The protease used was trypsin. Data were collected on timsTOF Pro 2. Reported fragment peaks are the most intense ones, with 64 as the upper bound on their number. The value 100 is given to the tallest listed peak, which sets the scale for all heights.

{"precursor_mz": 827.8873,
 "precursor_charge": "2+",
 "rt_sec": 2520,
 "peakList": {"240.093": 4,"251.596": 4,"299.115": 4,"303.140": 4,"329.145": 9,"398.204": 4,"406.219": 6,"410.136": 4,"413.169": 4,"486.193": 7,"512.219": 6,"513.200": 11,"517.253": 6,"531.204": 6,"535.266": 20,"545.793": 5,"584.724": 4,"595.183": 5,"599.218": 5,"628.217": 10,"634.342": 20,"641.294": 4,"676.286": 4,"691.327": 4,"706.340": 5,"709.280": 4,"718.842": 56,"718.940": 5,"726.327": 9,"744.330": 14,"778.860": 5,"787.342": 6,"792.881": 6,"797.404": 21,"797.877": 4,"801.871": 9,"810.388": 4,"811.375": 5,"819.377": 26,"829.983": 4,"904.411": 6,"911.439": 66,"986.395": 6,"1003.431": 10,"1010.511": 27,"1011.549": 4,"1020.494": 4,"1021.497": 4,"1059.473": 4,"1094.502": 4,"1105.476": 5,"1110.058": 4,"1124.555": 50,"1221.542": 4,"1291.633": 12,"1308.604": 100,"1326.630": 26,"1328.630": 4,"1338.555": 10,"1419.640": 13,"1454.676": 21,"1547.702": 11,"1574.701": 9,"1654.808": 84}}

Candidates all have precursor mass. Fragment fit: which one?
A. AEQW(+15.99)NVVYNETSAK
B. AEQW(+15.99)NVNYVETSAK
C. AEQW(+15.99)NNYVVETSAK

Pick B, AEQW(+15.99)NVNYVETSAK. In terms of matched b and y ions, the counts are 8 for A, 10 for B and 7 for C.

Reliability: fairly confident, 90%
Peak identities: {"y5": 535.266, "y6": 634.342, "y7": 797.404, "y8": 911.439, "y9": 1010.511, "y10": 1124.555, "y11": 1326.630, "y12": 1454.676, "b3": 329.145, "b6": 744.330, "y5-H2O": 517.253, "y11-H2O": 1308.604, "y12-H2O^2+": 718.842, "b4-H2O": 513.200, "b6-H2O": 726.327, "b8-H2O": 1003.431, "precursor-NH3^2+": 819.377}